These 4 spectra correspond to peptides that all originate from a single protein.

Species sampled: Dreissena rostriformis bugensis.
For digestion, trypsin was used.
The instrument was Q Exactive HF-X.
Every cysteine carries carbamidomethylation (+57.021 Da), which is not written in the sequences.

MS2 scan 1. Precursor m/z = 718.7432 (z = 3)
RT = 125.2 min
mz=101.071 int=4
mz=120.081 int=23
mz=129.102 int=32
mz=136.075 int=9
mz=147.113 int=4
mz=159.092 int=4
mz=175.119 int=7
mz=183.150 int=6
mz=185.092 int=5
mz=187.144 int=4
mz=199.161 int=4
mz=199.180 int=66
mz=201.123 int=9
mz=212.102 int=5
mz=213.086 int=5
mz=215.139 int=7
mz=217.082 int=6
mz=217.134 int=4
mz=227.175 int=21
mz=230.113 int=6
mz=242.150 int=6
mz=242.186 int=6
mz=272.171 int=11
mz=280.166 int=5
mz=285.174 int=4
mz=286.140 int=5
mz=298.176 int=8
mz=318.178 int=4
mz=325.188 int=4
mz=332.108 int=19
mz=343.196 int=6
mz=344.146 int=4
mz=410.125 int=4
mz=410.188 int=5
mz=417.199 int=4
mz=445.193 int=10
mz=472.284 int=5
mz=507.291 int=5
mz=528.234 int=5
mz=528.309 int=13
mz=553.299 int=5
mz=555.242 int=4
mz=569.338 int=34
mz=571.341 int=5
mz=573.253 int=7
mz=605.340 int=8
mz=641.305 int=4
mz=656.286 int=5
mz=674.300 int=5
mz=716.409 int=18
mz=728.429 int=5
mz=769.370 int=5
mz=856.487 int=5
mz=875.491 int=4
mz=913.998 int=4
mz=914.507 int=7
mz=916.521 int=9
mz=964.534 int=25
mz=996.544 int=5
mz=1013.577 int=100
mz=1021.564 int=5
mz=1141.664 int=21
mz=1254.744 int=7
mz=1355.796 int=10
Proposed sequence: LLTDDLQTLKPTVFPTVPR
Estimated probability: 0.99
Competing matches: none
Matched peaks: y9 = 1013.577; a2 = 199.180; y5 = 569.338; y17^2 = 964.534; imm. F = 120.081; b2 = 227.175; b10 = 1141.664; int(TDD) = 332.108; y6 = 716.409; y2 = 272.171; y12 = 1355.796; int(LTDD) = 445.193; int(TV) = 201.123; y8 = 916.521; int(PTV) = 298.176; y1 = 175.119; int(LT) = 215.139; y11 = 1254.744; y16^2+i = 914.507; int(LQ) = 242.150; int(LQT) = 343.196; int(QT) = 230.113; int(LK) = 242.186; int(TD) = 217.082; int(PTV-18) = 280.166; y9^2 = 507.291; y15^2 = 856.487; y10^2 = 571.341; int(QT-18) = 212.102; y4 = 472.284; int(DDL) = 344.146; int(LT-28) = 187.144; y5^2 = 285.174; imm. Q = 101.071; int(LQT-18) = 325.188; y16^2 = 913.998

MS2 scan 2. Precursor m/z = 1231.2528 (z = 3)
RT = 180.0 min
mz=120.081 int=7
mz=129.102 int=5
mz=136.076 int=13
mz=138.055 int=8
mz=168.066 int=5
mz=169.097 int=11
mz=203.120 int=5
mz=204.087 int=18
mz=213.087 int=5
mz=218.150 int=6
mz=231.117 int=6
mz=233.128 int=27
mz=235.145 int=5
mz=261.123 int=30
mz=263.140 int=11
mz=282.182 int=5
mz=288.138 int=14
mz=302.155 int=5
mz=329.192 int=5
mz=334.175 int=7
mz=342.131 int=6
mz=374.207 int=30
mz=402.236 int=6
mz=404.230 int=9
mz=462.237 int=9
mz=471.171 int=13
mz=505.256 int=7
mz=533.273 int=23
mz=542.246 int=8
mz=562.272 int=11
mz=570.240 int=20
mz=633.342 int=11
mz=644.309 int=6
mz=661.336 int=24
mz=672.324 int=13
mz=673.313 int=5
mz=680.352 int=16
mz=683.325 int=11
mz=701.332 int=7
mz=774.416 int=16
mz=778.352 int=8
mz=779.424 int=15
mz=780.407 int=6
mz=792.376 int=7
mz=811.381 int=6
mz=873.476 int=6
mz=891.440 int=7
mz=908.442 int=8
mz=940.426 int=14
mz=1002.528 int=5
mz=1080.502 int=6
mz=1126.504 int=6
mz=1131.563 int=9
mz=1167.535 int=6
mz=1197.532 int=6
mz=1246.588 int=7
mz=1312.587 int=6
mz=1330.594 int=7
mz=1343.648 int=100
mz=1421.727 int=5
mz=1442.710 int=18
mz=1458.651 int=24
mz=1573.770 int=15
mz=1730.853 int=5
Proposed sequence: YVAQAFVEGDSYQPYLMGVMVPDEEVIQEWAK
Estimated probability: 0.99
Competing matches: none
Matched peaks: y11 = 1343.648; int(PY) = 261.123; int(PYL) = 374.207; int(PY-28) = 233.128; b13 = 1458.651; y5 = 661.336; b5 = 533.273; int(PDEEV) = 570.240; y12 = 1442.710; b6 = 680.352; y6 = 774.416; b7 = 779.424; y13 = 1573.770; int(MGV) = 288.138; y11^2 = 672.324; imm. Y = 136.076; int(PDEE) = 471.171; b2 = 263.140; int(PYLMG) = 562.272; int(PDEEVI) = 683.325; b4 = 462.237; y3 = 404.230; y9 = 1131.563; b8 = 908.442; b8-17 = 891.440; imm. F = 120.081; b12 = 1330.594; b3 = 334.175; y10 = 1246.588; y7 = 873.476; b11 = 1167.535; y5-17 = 644.309; y2 = 218.150; int(PDE) = 342.131; int(VM) = 231.117; b12-18 = 1312.587; b10 = 1080.502; a2 = 235.145; int(LMG) = 302.155; y8 = 1002.528; y1-18 = 129.102; int(VM-28) = 203.120; int(PD) = 213.087

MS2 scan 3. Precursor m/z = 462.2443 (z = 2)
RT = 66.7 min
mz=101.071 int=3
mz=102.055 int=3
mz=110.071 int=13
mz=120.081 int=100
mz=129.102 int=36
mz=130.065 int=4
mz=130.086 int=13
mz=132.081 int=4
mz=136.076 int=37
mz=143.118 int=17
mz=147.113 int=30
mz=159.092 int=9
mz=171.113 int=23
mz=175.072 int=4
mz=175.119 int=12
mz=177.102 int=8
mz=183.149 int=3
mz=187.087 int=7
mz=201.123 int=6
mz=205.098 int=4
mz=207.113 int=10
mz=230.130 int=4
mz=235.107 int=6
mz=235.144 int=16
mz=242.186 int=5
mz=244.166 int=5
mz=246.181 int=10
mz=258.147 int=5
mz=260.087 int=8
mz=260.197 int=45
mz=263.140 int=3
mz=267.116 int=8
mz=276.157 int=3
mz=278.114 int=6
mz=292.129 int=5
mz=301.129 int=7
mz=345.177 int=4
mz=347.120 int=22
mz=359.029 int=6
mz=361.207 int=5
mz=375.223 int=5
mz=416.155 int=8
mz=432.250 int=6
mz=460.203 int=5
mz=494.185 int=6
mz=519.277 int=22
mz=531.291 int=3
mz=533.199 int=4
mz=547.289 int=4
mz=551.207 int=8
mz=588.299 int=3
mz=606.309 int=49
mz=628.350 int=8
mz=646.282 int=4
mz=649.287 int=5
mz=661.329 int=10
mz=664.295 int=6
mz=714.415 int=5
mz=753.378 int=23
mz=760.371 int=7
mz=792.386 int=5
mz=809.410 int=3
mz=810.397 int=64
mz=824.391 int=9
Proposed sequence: LGFSSGDIK
Estimated probability: 0.99
Competing matches: none
Matched peaks: imm. F = 120.081; y8 = 810.397; y6 = 606.309; y2 = 260.197; y1-18 = 129.102; y1 = 147.113; b2 = 171.113; y7 = 753.378; y5 = 519.277; int(SSGD) = 347.120; a2 = 143.118; y1-17 = 130.086; int(FS-28) = 207.113; int(SGD) = 260.087; int(GF-28) = 177.102; int(FS) = 235.107; b7 = 664.295; y4 = 432.250; y2-18 = 242.186; y8-18 = 792.386; y3 = 375.223; int(GFS) = 292.129; int(SS) = 175.072; int(GF) = 205.098; b7-18 = 646.282; y6-18 = 588.299

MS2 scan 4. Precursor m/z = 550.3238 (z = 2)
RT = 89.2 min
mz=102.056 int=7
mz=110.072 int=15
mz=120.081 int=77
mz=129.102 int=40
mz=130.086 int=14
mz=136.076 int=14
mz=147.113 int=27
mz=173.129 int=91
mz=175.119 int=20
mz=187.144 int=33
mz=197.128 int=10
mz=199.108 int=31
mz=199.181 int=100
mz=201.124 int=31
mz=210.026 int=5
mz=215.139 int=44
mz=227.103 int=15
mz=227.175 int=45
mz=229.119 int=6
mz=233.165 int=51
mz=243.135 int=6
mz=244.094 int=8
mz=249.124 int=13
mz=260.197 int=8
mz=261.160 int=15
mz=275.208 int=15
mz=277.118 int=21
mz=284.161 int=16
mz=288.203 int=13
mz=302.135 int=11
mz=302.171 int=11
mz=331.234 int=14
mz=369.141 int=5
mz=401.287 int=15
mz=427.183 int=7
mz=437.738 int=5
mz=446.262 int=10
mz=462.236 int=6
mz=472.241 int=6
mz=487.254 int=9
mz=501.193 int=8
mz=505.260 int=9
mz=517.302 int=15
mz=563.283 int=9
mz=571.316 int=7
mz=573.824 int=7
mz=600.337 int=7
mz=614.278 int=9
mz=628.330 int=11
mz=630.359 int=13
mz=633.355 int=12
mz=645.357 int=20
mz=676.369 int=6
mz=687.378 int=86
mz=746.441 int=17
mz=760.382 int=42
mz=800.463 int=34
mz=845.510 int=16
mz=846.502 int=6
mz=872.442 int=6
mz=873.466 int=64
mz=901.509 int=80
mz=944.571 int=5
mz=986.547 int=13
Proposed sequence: LLLDQADALK
Estimated probability: 0.99
Competing matches: none
Matched peaks: a2 = 199.181; y8 = 873.466; b2 = 227.175; y7 = 760.382; y1-18 = 129.102; y1 = 147.113; y6 = 645.357; y5 = 517.302; y1-17 = 130.086; y3 = 331.234; y9 = 986.547; y6-17 = 628.330; y4 = 446.262; y2 = 260.197
Probably co-isolated: SITLGNDLIR [z=2] - y1 = 175.119; b2 = 201.124; y2 = 288.203; b3 = 302.171; y3 = 401.287; y5 = 630.359; y6 = 687.378; y7 = 800.463; y8 = 901.509

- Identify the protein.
  Long-chain-fatty-acid--CoA ligase (DPMN_032530, A0A9D4M575, Dreissena polymorpha).

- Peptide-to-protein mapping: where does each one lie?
  LLLDQADALK (200-209), LGFSSGDIK (332-340), LLTDDLQTLKPTVFPTVPR (341-359), YVAQAFVEGDSYQPYLMGVMVPDEEVIQEWAK (574-605).

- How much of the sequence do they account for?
  10%, that is 70 of 692 residues.